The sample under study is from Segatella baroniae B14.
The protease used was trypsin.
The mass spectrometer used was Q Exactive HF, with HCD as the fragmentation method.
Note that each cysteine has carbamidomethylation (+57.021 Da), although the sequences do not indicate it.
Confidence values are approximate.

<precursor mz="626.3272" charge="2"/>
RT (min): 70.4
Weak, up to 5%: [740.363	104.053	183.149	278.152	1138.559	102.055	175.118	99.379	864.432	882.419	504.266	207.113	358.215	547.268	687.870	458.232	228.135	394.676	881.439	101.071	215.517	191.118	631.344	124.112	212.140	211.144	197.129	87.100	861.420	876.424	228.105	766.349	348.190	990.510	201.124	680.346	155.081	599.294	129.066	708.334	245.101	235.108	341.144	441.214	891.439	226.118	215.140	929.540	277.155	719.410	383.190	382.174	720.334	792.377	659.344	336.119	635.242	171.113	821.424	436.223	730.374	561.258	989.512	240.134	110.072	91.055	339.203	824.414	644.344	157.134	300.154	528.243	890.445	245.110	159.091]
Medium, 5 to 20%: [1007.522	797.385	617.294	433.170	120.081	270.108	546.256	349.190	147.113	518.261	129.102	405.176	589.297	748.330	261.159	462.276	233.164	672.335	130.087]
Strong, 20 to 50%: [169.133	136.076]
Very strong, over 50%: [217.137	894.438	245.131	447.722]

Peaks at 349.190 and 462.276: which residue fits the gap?
Gap: 113.086 | Match: leucine or isoleucine (L/I) | Residue mass: 113.084

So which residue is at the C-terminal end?
K (lysine).

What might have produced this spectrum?
1. IMLPGDYIAMK (prob. 99%)

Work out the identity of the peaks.
* 104.053 = imm M
* 129.102 = y1-H2O
* 130.087 = y1-NH3
* 136.076 = imm Y
* 147.113 = y1
* 155.081 = int PG
* 183.149 = int LP-CO
* 211.144 = int LP
* 217.137 = a2
* 245.131 = b2
* 270.108 = int PGD
* 277.155 = int YI
* 278.152 = y2
* 336.119 = int GDY
* 348.190 = int YIA
* 349.190 = y3
* 358.215 = b3
* 383.190 = int LPGD
* 433.170 = int PGDY
* 447.722 = y8^2+
* 462.276 = y4
* 504.266 = y9^2+
* 546.256 = int PGDYI
* 617.294 = int PGDYIA
* 740.363 = y6
* 797.385 = y7
* 876.424 = y8-H2O
* 894.438 = y8
* 989.512 = y9-H2O
* 1007.522 = y9
* 1138.559 = y10

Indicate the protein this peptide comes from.
Xylulokinase (PBR_1016, D8DV80), residues 160 to 170.